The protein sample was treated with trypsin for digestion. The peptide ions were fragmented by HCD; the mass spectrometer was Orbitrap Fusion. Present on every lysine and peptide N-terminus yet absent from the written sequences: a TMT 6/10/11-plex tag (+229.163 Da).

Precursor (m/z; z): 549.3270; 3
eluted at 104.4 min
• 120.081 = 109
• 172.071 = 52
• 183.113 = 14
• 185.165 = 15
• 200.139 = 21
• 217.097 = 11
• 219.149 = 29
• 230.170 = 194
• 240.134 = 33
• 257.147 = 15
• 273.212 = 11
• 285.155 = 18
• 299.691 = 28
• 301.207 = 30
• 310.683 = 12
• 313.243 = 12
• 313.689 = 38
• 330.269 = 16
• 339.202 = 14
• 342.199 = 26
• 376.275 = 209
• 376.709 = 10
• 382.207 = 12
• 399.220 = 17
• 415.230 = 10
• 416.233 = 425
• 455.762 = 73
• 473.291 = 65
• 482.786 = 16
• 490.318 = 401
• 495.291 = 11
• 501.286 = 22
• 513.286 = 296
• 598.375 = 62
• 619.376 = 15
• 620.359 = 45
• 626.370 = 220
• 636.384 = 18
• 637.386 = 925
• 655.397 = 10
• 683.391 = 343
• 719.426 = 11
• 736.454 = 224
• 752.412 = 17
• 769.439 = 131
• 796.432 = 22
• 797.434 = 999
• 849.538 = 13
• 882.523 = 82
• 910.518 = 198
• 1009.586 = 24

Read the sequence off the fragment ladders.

Precursor m/z 549.3270, charge 3+, neutral mass 1644.959 Da.

Reading from the C-terminal end, the y series starts at water plus a proton (19.018):
y1 376.275: +357.257 = K(+229.16)
y2 490.318: +114.043 = N
y3 637.386: +147.068 = F
y4 736.454: +99.068 = V
y5 849.538: +113.084 = L/I
Interval from the last y ion to the full peptide (MH+): 796.43 = an unread stretch

b ions, from the N-terminus, starting at a proton (1.007):
b1 301.207: +300.200 = A with the terminal +229.16
b2 416.233: +115.026 = D
b3 513.286: +97.053 = P
b4 626.370: +113.084 = L/I
b5 683.391: +57.021 = G
b6 797.434: +114.043 = N
b7 910.518: +113.084 = L/I
b8 1009.586: +99.068 = V
From: last b ion; to: whole peptide (MH+ - H2O); difference: 618.37 = an unread stretch

For the matched peptide, ADPLGNLVFNK, the calculated mass is 1644.960 Da. The ladders do not distinguish L from I.

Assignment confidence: confident
Peak annotations: 120.081: imm F, 172.071: internal-GN, 230.170: tag ion, 273.212: a1, 285.155: internal-LGN, 301.207: b1, 310.683: y3-NH3^2, 376.275: y1, 382.207: internal-PLGN, 416.233: b2, 473.291: y2-NH3, 490.318: y2, 495.291: internal-PLGNL, 513.286: b3, 598.375: a4, 619.376: y3-H2O, 620.359: y3-NH3, 626.370: b4, 637.386: y3, 655.397: a5, 683.391: b5, 719.426: y4-NH3, 736.454: y4, 769.439: a6, 797.434: b6, 849.538: y5, 882.523: a7, 910.518: b7, 1009.586: b8